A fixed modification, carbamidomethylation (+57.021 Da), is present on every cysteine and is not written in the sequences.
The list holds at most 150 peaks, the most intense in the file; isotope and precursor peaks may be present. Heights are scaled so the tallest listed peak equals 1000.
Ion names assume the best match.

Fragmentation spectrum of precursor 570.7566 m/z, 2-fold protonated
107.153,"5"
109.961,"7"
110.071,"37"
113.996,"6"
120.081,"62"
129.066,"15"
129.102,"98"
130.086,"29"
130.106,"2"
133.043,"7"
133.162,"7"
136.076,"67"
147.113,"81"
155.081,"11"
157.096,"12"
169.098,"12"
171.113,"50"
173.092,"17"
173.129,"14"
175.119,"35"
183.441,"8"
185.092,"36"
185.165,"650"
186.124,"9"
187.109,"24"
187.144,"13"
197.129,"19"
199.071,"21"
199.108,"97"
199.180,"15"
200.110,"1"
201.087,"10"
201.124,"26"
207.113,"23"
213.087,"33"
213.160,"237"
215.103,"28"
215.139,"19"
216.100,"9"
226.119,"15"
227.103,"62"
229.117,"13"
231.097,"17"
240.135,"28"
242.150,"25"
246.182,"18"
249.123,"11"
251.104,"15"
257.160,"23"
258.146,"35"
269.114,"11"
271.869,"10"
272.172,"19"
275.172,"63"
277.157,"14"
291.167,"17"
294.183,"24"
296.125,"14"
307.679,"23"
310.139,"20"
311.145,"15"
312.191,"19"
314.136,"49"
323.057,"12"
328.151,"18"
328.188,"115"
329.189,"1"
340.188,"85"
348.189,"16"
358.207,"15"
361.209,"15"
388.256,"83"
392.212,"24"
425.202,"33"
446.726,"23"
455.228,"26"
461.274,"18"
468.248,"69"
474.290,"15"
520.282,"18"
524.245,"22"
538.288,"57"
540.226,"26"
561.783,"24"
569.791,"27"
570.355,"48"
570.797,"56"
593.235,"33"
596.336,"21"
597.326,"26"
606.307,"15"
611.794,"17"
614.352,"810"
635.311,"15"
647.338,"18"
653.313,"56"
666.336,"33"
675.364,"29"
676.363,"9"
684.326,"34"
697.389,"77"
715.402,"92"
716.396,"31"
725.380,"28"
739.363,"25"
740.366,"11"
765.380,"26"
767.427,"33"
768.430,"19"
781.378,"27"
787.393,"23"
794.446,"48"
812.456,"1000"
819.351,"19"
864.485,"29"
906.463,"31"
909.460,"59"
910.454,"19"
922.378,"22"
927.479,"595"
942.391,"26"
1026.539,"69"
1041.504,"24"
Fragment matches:
129.102	y1-H2O
130.086	y1-NH3
130.106	y1-H2O iso1
136.076	imm(Y)
147.113	y1
171.113	a2
186.124	y2-H2O
187.109	y2-NH3
199.108	b2
200.110	b2 iso1
291.167	y3
310.139	b3-H2O
328.151	b3
392.212	y4
684.326	y6
Peptide call: [Acetyl]-GVEEEYTSGK
Estimated probability: 90%
Theoretical neutral mass: 1139.4982 Da; Precursor error: +0.3 ppm; Explained intensity: 9%; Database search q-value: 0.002; Source protein: Parkin coregulated gene protein homolog (g.27822, A0A1B6G4I2); Stretches of unproven order: G1-V2, E5-Y6, S8-G9
Looks chimeric with: LVDPTPEIQK (2+), giving b2 213.160, y2 275.172, b3 328.188, y3 388.256, y5 614.352, y6 715.402, y7 812.456, y8 927.479

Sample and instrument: Experimental condition: organism: Cuerna striata; material: spermatostyles (pooled from several males); extract: SDS-PAGE gel slice, in-gel tryptic digest; fraction: gel slice 3. Proteins were proteolysed with trypsin. Recorded on Orbitrap Fusion Lumos.